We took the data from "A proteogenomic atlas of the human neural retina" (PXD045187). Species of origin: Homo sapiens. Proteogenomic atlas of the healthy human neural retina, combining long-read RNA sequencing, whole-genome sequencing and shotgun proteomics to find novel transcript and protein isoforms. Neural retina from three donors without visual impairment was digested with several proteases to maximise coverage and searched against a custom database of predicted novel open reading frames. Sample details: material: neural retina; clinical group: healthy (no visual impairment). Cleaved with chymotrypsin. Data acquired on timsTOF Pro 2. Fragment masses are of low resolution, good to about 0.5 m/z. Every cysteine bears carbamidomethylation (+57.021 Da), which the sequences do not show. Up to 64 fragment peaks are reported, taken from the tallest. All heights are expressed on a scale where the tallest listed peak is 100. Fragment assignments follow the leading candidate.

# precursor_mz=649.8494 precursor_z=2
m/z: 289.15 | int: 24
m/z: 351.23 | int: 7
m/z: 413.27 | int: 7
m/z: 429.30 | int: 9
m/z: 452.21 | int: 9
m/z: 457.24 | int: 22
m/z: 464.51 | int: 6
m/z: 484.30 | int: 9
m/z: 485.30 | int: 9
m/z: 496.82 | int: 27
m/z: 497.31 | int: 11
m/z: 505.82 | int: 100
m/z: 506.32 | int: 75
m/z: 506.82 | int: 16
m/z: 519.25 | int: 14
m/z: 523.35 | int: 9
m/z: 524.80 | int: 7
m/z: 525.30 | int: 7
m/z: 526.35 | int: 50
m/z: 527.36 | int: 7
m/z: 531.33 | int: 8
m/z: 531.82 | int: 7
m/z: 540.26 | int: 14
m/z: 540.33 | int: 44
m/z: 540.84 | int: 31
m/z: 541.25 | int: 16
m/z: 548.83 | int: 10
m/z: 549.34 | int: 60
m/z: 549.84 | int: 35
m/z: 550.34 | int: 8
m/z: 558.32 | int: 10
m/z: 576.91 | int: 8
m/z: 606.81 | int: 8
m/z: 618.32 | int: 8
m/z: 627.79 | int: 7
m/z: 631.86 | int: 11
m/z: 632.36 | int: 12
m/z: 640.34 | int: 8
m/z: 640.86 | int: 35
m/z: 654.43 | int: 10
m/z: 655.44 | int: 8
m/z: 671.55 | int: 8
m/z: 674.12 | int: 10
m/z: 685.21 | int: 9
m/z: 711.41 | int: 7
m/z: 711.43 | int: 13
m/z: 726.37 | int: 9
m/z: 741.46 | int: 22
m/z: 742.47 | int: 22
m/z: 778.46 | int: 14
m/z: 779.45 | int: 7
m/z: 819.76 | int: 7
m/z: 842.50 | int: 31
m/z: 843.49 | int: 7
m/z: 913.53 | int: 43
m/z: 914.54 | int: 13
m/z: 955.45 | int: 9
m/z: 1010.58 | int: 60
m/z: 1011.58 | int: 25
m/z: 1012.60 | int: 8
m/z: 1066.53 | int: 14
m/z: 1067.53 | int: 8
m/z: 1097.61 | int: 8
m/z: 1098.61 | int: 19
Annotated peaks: 289.15 b3 | 429.30 y4 | 457.24 b5 | 484.30 b10^2 | 505.82 y10^2 | 526.35 y5 | 527.36 y5 M+1 | 540.26 b6-H2O | 549.34 y11^2 | 558.32 b6 | 640.86 prec-H2O^2 | 654.43 y6 | 741.46 y7 | 842.50 y8 | 843.49 y8 M+1 | 913.53 y9 | 914.54 y9 M+1 | 1010.58 y10 | 1011.58 y10 M+1 | 1066.53 b11 | 1067.53 b11 M+1 | 1097.61 y11
Leading candidate: SNSPATSKPPVTL
Confidence in the match: almost certain
Alternative assignments: none close
Modifications: none | Calculated monoisotopic mass: 1297.6878 Da | Error: -2.7 ppm | Cleavages seen: 10 of 12 | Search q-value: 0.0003 | Protein: Poly(rC)-binding protein 3 (PCBP3, P57721) | Termini: one end was not made by the enzyme | Residues whose order the peaks leave open: S1-N2, T12-L13